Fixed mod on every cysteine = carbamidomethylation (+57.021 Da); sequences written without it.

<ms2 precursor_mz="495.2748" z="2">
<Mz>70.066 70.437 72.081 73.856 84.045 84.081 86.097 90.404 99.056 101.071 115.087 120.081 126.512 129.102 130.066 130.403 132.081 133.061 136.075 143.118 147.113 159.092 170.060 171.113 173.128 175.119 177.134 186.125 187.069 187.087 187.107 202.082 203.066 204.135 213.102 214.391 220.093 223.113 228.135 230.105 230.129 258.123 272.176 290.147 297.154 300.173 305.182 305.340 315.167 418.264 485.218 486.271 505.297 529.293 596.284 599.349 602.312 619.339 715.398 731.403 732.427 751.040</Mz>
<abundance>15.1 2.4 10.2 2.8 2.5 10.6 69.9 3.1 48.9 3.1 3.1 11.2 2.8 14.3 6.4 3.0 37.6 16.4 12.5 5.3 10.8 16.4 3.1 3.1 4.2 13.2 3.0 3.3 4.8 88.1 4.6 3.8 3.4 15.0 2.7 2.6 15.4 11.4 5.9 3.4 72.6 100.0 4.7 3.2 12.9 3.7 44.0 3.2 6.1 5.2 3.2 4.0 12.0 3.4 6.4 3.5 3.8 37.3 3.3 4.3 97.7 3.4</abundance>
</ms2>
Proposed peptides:
1. AWLNSITGK: very high
Modifications: none | Error: +0.9 ppm | Intensity explained: 60% | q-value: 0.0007 | Organism: Verticillium dahliae | Measured neutral mass: 988.535 Da | Order taken from the database: A1-W2
Fragment matches:
imm. K-NH3 84.081
imm. L/I 86.097
y1-H2O 129.102
y1 147.113
imm. W 159.092
y2-H2O 186.125
y2-NH3 187.107
int. NS 202.082
y2 204.135
int. LN 228.135
a2 230.129
b2 258.123
int. WL-CO 272.176
int. LNS-H2O 297.154
int. WL 300.173
y3 305.182
int. LNS 315.167
y4 418.264
parent-H2O 2+ 486.271
y5 505.297
y6-NH3 602.312
y6 619.339
y7-NH3 715.398
y7 732.427

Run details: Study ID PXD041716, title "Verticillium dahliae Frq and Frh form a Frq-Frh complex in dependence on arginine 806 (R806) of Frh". The sample under study is from Verticillium dahliae JR2. The sample: strain: JR2; material: mycelium; medium: simulated xylem medium; time: 2 days; extract: GFP pull-down eluate. Digestion of the proteins employed trypsin. Recorded on Q Exactive HF. Where isotope peaks gave a fragment's charge, it was converted to its singly charged m/z.